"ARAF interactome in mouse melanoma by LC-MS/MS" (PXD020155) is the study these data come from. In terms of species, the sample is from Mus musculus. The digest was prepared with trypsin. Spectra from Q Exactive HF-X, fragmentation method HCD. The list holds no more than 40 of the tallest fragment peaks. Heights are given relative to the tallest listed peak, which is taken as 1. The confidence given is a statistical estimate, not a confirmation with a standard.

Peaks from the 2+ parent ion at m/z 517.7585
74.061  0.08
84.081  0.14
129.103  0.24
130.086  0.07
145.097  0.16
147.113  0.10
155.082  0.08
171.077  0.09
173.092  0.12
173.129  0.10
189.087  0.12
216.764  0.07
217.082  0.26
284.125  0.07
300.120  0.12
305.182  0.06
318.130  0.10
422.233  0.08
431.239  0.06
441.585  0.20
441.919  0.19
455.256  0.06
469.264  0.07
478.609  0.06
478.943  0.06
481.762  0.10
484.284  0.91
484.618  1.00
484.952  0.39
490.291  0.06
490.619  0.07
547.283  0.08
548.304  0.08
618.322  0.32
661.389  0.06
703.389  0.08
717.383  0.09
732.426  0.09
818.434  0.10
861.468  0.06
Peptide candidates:
1) TDTVANQGTK (99%)
Elemental formula: C41H71N13O18; Theoretical neutral mass: 1033.5040 Da; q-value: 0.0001; Observed mass: 1033.502 Da
Matched peaks: 74.061 (a1), 84.081 (immonium K-NH3), 129.103 (y1-H2O), 130.086 (y1-NH3), 147.113 (y1), 189.087 (a2), 217.082 (b2), 300.120 (b3-H2O), 305.182 (y3), 318.130 (b3), 547.283 (y5), 618.322 (y6), 717.383 (y7), 818.434 (y8)
Looks chimeric with: ATEAIKESGK (2+), giving 173.092 (b2), 548.304 (y5), 661.389 (y6), 732.426 (y7), 861.468 (y8)